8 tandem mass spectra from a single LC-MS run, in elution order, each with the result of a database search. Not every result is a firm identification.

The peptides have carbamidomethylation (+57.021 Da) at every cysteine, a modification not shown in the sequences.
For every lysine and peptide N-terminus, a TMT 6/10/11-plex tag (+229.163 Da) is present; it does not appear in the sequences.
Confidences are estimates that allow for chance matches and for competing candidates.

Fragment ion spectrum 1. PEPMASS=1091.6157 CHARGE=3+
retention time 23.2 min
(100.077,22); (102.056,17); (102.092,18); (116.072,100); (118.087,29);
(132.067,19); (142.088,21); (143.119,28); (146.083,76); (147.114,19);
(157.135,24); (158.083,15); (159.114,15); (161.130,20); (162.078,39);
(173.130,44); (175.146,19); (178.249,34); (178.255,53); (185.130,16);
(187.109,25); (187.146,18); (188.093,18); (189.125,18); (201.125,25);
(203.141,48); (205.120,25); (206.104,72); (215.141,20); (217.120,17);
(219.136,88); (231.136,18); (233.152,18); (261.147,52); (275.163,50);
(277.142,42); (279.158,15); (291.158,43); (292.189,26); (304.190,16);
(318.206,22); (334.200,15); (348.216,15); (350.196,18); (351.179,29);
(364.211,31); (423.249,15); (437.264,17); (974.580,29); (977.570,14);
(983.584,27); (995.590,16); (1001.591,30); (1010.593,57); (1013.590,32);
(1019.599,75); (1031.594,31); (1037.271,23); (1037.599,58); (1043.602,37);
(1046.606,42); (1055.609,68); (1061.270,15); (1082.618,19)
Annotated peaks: -
Best hit: no confident match

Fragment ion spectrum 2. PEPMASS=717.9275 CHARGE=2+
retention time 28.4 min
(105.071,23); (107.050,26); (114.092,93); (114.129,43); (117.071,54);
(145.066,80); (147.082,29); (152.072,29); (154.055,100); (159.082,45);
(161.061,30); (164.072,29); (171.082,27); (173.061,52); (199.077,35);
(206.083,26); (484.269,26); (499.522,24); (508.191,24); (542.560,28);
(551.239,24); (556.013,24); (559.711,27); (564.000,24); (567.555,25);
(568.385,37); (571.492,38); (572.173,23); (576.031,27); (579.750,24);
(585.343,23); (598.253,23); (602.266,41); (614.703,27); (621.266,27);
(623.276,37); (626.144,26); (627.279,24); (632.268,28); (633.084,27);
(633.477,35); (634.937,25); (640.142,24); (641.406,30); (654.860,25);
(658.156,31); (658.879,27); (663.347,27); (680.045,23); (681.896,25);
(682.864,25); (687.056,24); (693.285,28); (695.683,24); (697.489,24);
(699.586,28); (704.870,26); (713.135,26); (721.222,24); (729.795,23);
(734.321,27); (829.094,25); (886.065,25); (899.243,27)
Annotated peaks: -
Best hit: unassigned

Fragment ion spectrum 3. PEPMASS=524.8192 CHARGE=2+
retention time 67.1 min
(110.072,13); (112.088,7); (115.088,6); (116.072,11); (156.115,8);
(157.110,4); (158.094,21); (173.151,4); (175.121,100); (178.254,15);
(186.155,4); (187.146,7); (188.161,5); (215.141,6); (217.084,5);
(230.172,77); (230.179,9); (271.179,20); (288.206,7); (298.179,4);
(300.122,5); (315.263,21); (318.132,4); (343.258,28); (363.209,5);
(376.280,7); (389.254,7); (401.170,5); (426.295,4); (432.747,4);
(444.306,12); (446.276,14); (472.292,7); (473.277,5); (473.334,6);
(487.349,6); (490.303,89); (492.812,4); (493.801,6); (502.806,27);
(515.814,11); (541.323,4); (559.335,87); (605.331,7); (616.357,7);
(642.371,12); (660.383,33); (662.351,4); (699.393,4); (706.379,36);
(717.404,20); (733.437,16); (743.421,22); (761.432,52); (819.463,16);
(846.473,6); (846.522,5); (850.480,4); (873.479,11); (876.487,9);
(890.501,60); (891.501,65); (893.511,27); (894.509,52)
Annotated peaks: {"immonium R-NH3": 112.088, "y1-H2O": 157.110, "y1-NH3": 158.094, "y1": 175.121, "internal-TL-CO": 187.146, "internal-TL": 215.141, "internal-TD": 217.084, "cleaved tag": 230.172, "y2-NH3": 271.179, "y2": 288.206, "internal-TDT-H2O": 300.122, "a1": 315.263, "internal-TDT": 318.132, "b1": 343.258, "y3": 389.254, "b2-H2O": 426.295, "b2": 444.306, "y4-H2O": 472.292, "y4-NH3": 473.277, "y4": 490.303, "precursor-H2O++": 515.814, "b3-H2O": 541.323, "b3": 559.335, "y5": 605.331, "b4-H2O": 642.371, "b4": 660.383, "y6": 706.379, "a5": 733.437, "b5-H2O": 743.421, "b5": 761.432}
Best hit: ITDTTLR (probable)
Bonds covered: 6 of 6
Species: Desulfitobacterium hafniense
Order not shown by the fragments: none

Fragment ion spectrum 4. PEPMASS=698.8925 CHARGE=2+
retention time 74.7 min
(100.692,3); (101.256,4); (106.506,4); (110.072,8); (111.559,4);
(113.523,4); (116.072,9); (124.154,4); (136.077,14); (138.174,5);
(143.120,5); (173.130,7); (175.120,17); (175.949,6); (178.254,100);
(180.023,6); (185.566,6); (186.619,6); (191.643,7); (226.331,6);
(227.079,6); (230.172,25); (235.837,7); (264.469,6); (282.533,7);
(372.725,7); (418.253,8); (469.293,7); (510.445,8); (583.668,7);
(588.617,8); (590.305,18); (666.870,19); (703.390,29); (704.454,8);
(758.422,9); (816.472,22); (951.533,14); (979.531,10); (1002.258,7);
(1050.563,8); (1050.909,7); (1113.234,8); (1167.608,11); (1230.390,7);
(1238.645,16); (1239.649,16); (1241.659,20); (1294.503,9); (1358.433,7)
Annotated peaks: {"immonium Y": 136.077, "y1": 175.120, "cleaved tag": 230.172, "a2": 418.253, "b4": 590.305, "b5": 703.390, "b6": 816.472, "y9": 951.533, "b7": 979.531, "b8": 1050.563}
Best hit: SESGIIYAATR (probable)
Bonds covered: 7 of 10
Species: Desulfitobacterium hafniense
Order not shown by the fragments: S1-E2, S3-G4, A9-T10

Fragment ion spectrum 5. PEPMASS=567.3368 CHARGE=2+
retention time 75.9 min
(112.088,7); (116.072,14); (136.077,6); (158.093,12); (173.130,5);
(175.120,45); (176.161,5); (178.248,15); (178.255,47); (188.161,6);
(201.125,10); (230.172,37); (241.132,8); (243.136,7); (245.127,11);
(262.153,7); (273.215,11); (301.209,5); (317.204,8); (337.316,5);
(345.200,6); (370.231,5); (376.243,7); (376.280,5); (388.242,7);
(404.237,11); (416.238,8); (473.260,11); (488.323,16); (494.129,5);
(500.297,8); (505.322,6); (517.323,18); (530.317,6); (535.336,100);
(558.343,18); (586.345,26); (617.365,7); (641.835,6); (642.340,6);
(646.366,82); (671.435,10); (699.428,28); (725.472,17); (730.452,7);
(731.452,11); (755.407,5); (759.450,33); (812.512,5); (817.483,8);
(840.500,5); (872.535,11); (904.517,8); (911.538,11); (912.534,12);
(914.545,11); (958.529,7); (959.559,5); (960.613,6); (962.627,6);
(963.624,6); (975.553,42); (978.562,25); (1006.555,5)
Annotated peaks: {"immonium R-NH3": 112.088, "y1-NH3": 158.093, "y1": 175.120, "cleaved tag": 230.172, "a1": 317.204, "b1": 345.200, "a2": 388.242, "b2": 416.238, "b3": 473.260, "y4-H2O": 530.317, "precursor-CH4SO++": 535.336, "b4": 586.345, "a5": 671.435, "b5": 699.428, "y7-CH4SO": 725.472, "b6": 812.512, "b7": 959.559}
Best hit: DAGIILM[Oxidation]R (probable)
Bonds covered: 7 of 7
Species: Desulfitobacterium hafniense
Order not shown by the fragments: none

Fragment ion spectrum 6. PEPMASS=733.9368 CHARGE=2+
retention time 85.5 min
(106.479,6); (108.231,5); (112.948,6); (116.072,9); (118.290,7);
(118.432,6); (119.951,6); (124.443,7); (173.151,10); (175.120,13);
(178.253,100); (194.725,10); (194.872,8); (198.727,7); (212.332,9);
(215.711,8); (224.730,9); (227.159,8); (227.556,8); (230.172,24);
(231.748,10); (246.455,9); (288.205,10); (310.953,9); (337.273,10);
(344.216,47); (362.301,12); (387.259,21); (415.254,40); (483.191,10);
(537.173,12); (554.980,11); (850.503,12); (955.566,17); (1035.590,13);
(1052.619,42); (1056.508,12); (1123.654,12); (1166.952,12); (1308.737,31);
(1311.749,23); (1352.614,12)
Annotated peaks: {"y1": 175.120, "cleaved tag": 230.172, "y2": 288.205, "b1": 344.216, "a2": 387.259, "b2": 415.254, "b6": 850.503, "y8": 955.566, "y9-NH3": 1035.590, "y9": 1052.619, "y10": 1123.654}
Best hit: NAPPIQISELR (probable)
Bonds covered: 6 of 10
Species: Desulfitobacterium hafniense
Order not shown by the fragments: P4-Q6, I7-E9

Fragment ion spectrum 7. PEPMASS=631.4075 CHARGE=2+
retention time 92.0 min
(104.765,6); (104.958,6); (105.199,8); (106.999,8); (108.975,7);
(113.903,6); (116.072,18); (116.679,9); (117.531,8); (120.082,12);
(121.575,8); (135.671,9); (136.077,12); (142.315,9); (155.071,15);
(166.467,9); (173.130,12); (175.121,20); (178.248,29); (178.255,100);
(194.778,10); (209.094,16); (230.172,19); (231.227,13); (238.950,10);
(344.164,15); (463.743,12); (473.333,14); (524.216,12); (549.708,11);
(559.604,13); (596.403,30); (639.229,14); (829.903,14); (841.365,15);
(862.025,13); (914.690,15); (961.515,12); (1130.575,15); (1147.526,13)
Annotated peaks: -
Best hit: no peptide assigned

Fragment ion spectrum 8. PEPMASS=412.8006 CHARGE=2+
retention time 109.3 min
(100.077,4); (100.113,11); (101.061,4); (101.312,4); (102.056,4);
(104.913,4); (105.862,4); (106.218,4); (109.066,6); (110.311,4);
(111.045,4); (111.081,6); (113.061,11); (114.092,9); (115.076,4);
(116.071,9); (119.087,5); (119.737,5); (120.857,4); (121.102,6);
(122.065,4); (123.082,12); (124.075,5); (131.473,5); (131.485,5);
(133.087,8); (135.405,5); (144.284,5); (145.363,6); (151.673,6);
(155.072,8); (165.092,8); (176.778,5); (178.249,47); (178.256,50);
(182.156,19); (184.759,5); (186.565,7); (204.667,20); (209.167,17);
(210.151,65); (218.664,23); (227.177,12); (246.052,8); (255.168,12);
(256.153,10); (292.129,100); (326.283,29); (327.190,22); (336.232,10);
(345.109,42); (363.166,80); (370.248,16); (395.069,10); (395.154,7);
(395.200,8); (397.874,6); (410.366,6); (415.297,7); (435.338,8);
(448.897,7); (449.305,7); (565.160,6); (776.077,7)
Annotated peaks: -
Best hit: none found

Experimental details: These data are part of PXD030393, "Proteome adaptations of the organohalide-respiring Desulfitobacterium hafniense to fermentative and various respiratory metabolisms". The origin of the sample is Desulfitobacterium hafniense DCB-2. Conditions of this sample: strain: DCB-2; material: cells; extract: OFF-Gel peptide fraction; fraction: 08. The proteins were cleaved with trypsin. MS/MS on Orbitrap Fusion Lumos, fragmentation by HCD.